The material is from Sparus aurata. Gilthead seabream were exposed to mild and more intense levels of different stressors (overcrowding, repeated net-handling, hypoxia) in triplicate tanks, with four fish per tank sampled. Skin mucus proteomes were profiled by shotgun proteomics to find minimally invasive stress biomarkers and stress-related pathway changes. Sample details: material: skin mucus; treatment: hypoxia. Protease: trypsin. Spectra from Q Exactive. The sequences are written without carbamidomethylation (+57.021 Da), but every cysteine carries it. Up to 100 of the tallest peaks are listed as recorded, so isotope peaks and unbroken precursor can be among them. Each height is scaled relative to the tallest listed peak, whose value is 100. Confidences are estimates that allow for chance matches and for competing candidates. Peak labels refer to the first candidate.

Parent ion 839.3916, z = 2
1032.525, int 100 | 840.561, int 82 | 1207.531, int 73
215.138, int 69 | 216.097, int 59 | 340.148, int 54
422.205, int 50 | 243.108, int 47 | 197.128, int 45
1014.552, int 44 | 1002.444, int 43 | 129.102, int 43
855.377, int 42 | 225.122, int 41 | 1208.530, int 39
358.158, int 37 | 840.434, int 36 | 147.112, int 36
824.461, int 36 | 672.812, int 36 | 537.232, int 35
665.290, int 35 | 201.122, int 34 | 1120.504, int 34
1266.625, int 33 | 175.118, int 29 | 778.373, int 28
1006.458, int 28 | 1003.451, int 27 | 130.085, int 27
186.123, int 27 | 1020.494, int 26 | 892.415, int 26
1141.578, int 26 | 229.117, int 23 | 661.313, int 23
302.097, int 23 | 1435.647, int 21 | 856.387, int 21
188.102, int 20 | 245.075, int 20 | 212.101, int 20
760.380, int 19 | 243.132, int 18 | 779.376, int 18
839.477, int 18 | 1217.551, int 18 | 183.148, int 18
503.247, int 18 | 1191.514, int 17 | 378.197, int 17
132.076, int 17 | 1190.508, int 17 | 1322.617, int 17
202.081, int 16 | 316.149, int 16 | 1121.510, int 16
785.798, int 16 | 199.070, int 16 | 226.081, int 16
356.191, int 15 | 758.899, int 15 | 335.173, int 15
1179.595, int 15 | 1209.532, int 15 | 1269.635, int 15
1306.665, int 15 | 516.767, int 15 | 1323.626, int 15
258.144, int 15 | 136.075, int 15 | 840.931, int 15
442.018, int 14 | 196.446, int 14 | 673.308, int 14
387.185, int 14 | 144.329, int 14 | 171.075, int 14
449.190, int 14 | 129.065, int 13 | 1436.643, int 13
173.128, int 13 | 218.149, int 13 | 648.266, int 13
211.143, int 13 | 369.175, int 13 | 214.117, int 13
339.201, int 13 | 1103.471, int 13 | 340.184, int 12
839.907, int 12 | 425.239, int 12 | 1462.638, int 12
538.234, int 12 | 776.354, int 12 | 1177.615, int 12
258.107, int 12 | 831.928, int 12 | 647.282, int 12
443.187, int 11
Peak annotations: y1 (147.112) | y3 (335.173) | y4 (422.205) | y5 (537.232) | y6 (665.290) | y7 (778.373) | y8 (892.415) | y9 (1006.458) | y10 (1120.504) | y11 (1207.531) | y13 (1435.647) | b2 (243.132) | b3 (358.158) | y1-H2O (129.102) | y1-NH3 (130.085) | y6-H2O (647.282) | y6-NH3 (648.266) | y10-NH3 (1103.471) | y11-NH3 (1190.508) | b2-H2O (225.122) | b3-H2O (340.148) | a2 (215.138) | int DLS (316.149) | int NLQ (356.191) | y5 isotope (538.234) | y7 isotope (779.376) | y10 isotope (1121.510) | y11-NH3 isotope (1191.514) | y11 isotope (1208.530) | y11 2nd isotope (1209.532) | y13 isotope (1436.643)
Best candidate: ELDLSNNNLQDSGMK, probability 99%
Error: +0.6 ppm; Explained intensity: 36%; Bond coverage: 12 of 14; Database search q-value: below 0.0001; From protein: NACHT domain-containing protein (A0A671U9E2); Protein positions: 824-838